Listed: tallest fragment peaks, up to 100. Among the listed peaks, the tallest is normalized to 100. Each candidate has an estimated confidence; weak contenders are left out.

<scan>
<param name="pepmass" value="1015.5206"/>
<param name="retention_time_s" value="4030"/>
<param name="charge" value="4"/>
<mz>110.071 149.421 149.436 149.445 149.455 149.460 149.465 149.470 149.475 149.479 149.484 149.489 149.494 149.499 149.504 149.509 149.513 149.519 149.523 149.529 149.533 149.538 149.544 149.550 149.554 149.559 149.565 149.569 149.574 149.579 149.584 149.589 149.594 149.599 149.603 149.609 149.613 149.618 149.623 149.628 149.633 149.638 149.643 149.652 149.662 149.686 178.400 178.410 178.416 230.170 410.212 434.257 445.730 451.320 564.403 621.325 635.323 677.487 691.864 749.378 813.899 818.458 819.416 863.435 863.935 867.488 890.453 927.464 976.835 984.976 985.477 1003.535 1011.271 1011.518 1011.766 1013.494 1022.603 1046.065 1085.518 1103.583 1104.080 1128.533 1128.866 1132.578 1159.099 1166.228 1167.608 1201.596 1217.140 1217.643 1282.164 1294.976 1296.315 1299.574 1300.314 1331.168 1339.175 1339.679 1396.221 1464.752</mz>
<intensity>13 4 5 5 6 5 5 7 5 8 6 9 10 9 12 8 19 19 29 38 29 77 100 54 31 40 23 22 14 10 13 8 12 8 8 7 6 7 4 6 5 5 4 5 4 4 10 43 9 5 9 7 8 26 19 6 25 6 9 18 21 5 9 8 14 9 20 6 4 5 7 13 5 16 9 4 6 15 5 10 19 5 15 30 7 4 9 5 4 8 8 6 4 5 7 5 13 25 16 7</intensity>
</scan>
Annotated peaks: 451.32 y1 +K(tmtpro), 564.40 y2 +L, 677.49 y3 +I, 1022.60 y6 +SEE, 867.49 y12++, 1046.07 y15++ +EID, 1103.58 y16++ +N(deam), 1167.61 y17++ +Q, 1217.14 y18++ +V, 1339.18 y20++ +DE, 434.26 b1 +(tmtpro)-E, 819.42 b4 +QQE, 890.45 b5 +A, 1003.54 b6 +I, 1132.58 b7 +E, 635.32 b8++ +H, 691.86 b9++ +I, 749.38 b10++ +D, 813.90 b11++ +E, 863.44 b12++ +V, 927.46 b13++ +Q, 984.98 b14++ +N(deam), 1159.10 y17-NH3++, 1011.27 parent-NH3++++, 110.07 immonium H, 863.94 b12++ iso1, 985.48 b14++ iso1, 1011.52 parent-NH3++++ iso1, 1011.77 parent-NH3++++ iso2, 1104.08 y16++ iso1, 1217.64 y18++ iso1, 1339.68 y20++ iso1
Best match: (tmtpro)-EQQEAIEHIDEVQN(deam)EIDRLNEQASEEILK(tmtpro)
Confidence: 0.98
Mods: a TMTpro tag on the N-terminus, deamidation on N14 and a TMTpro tag on K29
Elemental formula: C160[13C]14H282N42[15N]4O64
Monoisotopic mass: 4058.0577 Da
Explained intensity: 31%
Cleavages seen: 17 of 28
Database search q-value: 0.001
Species: Homo sapiens
Observed mass: 4058.053 Da

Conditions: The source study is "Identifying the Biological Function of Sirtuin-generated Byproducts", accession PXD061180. Species sampled: Homo sapiens. Sample details: strain: HCT116; material: cell lysate; extract: soluble fraction after 48-58 °C heat gradient; multiplexed treatments: water control, O-acetyl-ADP-ribose, ADP-ribose, nicotinamide, NAD, AMP (1 mM each). The enzyme used for digestion was trypsin. Precursors were fragmented using HCD; instrument: Orbitrap Fusion Lumos.